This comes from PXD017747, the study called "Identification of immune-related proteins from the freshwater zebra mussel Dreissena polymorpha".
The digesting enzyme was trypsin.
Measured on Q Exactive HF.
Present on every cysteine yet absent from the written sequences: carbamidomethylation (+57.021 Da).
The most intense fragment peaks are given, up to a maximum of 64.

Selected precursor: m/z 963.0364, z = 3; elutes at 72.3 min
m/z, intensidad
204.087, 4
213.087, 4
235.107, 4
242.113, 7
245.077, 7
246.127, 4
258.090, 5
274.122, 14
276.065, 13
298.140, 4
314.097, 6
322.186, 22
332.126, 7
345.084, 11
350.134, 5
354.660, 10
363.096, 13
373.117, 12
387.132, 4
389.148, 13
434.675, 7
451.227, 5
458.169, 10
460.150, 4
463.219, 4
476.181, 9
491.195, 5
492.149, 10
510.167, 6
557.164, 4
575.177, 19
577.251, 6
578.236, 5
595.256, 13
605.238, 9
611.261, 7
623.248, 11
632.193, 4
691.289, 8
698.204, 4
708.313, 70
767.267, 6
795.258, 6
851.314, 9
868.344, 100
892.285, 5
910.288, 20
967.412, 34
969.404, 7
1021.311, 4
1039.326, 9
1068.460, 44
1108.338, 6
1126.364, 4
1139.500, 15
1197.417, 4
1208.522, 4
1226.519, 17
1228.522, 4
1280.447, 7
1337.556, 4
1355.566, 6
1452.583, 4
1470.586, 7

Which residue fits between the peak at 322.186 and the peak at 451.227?
A difference of 129.041 is observed; it matches glutamate (E), residue mass 129.043.

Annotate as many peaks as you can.
322.19 y2 | 451.23 y3 | 611.26 y4 | 708.31 y5 | 354.66 y5 2+ | 868.34 y6 | 434.68 y6 2+ | 967.41 y7 | 1068.46 y8 | 1139.50 y9 | 1226.52 y10 | 1355.57 y11 | 1470.59 y12 | 274.12 b2 | 389.15 b3 | 476.18 b4 | 623.25 b5 | 1197.42 b10 | 691.29 y5-NH3 | 851.31 y6-NH3 | 1208.52 y10-H2O | 1337.56 y11-H2O | 1452.58 y12-H2O | 458.17 b4-H2O | 605.24 b5-H2O | 246.13 a2 | 595.26 a5 | 213.09 int(PD) | 235.11 int(SF) | 245.08 int(DE) | 258.09 int(CP) | 276.07 int(CD) | 332.13 int(DSF-H2O) | 345.08 int(CDS-H2O) | 350.13 int(DSF) | 363.10 int(CDS) | 373.12 int(PDC) | 387.13 int(PCE) | 460.15 int(PDCS) | 510.17 int(CDSF) | 575.18 int(PDCSD) | 632.19 int(PDCSDG)

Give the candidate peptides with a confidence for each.
#1 LCDSFPDCSDGYDESATVCPCEFR	0.99

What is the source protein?
C1q domain-containing protein (DPMN_163973, A0A9D4EUZ5), residues 196 to 219 (shared; other genes: 1).

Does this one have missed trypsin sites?
No.

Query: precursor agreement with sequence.
m/z (calc) = 963.0365; error = -0.1 ppm.